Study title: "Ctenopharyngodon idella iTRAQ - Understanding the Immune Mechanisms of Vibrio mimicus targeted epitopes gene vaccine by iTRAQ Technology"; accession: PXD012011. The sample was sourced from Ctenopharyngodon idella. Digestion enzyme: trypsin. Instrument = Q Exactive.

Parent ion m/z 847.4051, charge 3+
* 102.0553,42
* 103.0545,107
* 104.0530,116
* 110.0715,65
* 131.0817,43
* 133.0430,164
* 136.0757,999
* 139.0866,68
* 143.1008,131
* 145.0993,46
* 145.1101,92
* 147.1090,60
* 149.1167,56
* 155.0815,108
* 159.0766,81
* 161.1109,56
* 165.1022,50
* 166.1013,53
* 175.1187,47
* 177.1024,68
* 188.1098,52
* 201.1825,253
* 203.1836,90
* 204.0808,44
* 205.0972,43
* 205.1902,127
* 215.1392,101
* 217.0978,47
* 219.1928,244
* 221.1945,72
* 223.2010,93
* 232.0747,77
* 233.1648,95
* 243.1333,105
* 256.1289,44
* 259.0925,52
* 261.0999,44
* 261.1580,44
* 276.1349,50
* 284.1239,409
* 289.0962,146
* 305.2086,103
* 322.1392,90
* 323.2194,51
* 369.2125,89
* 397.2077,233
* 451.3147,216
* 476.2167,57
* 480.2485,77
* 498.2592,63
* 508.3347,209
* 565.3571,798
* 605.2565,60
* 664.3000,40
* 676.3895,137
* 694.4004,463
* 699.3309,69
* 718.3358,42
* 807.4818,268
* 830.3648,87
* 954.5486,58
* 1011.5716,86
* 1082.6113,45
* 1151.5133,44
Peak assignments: 451.3147: y1, 508.3347: y2, 565.3571: y3, 694.4004: y4, 807.4818: y5, 954.5486: y6, 1011.5716: y7, 1082.6113: y8, 159.0766: b2, 322.1392: b3, 476.2167: b5, 605.2565: b6, 718.3358: b7, 1151.5133: b11, 676.3895: y4-H2O, 131.0817: a2, 155.0815: internal PG, 177.1024: internal GF-CO, 204.0808: internal C[+57.0215]A-CO, 205.0972: internal GF, 215.1392: internal IT, 232.0747: internal C[+57.0215]A, 233.1648: internal FL-CO, 243.1333: internal EI, 261.1580: internal FL, 276.1349: internal AGF, 284.1239: internal PGE, 289.0962: internal C[+57.0215]AG, 397.2077: internal PGEI, 102.0553: Imm-E, 104.0530: Imm-M, 133.0430: Imm-C(cam), 136.0757: Imm-Y, 305.2086: intact tag
ID: SAYPGEITSNMFC[+57.0215]AGFLEGGK[+304.2054], probability 99%
Explained intensity: 70% | Cleavages seen: 14 of 20 | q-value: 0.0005 | Protein's organism: Ctenopharyngodon idella | Residues whose order the peaks leave open: S1-A2, P4-G5, T8-M11, F12-C13